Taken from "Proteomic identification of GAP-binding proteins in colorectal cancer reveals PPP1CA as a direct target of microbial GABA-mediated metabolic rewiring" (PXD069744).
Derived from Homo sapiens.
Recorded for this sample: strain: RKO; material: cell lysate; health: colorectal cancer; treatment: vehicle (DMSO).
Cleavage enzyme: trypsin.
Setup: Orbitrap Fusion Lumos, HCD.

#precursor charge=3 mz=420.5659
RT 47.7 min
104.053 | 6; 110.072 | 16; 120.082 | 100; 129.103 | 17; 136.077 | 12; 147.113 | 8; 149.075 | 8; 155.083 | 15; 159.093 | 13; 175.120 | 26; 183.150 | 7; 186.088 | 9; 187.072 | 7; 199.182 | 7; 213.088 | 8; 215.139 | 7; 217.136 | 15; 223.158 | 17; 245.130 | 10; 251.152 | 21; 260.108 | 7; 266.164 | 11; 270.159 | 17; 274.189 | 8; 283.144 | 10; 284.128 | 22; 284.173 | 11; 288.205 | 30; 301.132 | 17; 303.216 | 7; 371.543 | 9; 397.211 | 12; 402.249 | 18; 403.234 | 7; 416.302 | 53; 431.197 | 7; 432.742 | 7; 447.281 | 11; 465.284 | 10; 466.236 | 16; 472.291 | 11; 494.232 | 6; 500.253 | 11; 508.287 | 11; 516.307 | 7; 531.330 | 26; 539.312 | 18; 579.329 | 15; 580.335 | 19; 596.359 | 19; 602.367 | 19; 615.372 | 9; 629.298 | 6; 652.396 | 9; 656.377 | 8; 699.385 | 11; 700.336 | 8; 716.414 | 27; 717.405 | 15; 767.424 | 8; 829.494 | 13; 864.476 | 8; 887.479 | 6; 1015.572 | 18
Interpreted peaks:
120.082  imm F
416.302  y3+
716.414  y6+
531.330  y4+
284.128  PGQ[+0.9840] internal
602.367  y5+
1015.572  y9+
129.103  y1-H2O+
217.136  a2+
829.494  y7+
397.211  PGQ[+0.9840]L internal
266.164  y4++
508.287  y9++
699.385  y6-NH3+
245.130  b2+
371.543  y10+++
147.113  y1+
303.216  y2+
431.197  b4+
Call: FPGQ[+0.9840]LNADLRK (confidence 0.95)
Modifications: deamidation on Q4
Theoretical neutral mass: 1258.6670 Da
Precursor mass error: +7.0 ppm
Intensity explained: 43%
Bond coverage: 9 of 10